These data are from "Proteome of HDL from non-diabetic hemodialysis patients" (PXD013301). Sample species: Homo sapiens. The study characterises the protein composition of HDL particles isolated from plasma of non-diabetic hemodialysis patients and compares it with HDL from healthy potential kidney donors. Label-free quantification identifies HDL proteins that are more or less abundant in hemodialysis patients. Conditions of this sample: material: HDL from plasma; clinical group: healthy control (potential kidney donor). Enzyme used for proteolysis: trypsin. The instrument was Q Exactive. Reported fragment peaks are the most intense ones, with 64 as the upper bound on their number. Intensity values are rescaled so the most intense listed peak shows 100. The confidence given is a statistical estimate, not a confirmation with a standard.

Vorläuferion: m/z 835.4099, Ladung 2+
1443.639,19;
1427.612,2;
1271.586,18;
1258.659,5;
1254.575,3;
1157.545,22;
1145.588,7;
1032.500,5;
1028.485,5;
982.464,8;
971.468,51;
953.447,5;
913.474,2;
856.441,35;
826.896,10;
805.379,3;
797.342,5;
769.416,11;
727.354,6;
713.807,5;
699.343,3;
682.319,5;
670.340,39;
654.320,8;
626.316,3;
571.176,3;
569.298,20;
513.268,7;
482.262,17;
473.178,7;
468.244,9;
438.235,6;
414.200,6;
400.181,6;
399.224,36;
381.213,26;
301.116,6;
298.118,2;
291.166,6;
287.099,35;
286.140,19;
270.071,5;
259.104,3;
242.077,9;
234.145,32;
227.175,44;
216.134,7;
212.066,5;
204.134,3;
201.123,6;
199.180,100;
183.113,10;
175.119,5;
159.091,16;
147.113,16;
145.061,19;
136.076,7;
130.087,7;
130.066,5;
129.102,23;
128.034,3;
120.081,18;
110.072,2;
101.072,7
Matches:
* LLD(+57.02)NWDSVTSTFSK	90%
Mods: carbamidomethylation on D3
Elemental formula: C74H112N18O26
Monoisotopic mass: 1668.7995 Da
Precursor error: +3.4 ppm
Intensity explained: 81%
Bonds covered: 12 of 13
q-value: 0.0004
Source protein: Apolipoprotein A-I (APOA1, P02647)
Location: 70-83
Precursor neutral mass: 1668.805 Da
Ion assignments: F immonium at 120.081 | y1-H2O at 129.102 | y1-NH3 at 130.087 | y1 at 147.113 | W immonium at 159.091 | int VT-H2O at 183.113 | a2 at 199.180 | int VT at 201.123 | y2-H2O at 216.134 | b2 at 227.175 | y2 at 234.145 | int D(+57.02)N-CO at 259.104 | int LD(+57.02) at 286.140 | int D(+57.02)N at 287.099 | y3 at 381.213 | b3 at 399.224 | int LD(+57.02)N at 400.181 | int D(+57.02)NW at 473.178 | y4 at 482.262 | b4 at 513.268 | y5 at 569.298 | y6 at 670.340 | b5-NH3 at 682.319 | b5 at 699.343 | y12-NH3++ at 713.807 | y7 at 769.416 | b6-NH3 at 797.342 | prec-NH3++ at 826.896 | y8 at 856.441 | y9 at 971.468 | b8-H2O at 982.464 | y10 at 1157.545 | y11 at 1271.586 | y12 at 1443.639